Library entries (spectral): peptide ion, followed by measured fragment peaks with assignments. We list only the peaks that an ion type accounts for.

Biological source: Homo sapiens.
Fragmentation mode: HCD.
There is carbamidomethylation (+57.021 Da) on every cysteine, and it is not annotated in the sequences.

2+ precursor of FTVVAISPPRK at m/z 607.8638
* x = 84.081 | h = 130 | ann = imm(K-NH3)
* x = 86.097 | h = 999 | ann = imm(L/I)
* x = 120.081 | h = 108 | ann = imm(F)
* x = 129.102 | h = 273 | ann = y1-H2O+
* x = 130.086 | h = 119 | ann = y1-NH3+
* x = 147.113 | h = 229 | ann = y1+
* x = 173.128 | h = 67 | ann = internal-TV-CO
* x = 183.113 | h = 28 | ann = internal-TV-H2O
* x = 201.123 | h = 100 | ann = internal-TV
* x = 221.128 | h = 44 | ann = a2+
* x = 231.114 | h = 143 | ann = b2-H2O+
* x = 249.123 | h = 120 | ann = b2+
* x = 330.181 | h = 280 | ann = b3-H2O+
* x = 348.190 | h = 97 | ann = b3+
* x = 447.259 | h = 34 | ann = b4+
* x = 497.322 | h = 180 | ann = y4+
* x = 518.299 | h = 37 | ann = b5+
* x = 584.351 | h = 270 | ann = y5+
* x = 697.436 | h = 242 | ann = y6+
* x = 768.472 | h = 375 | ann = y7+
* x = 867.544 | h = 231 | ann = y8+
* x = 966.604 | h = 78 | ann = y9+
Probability: 99%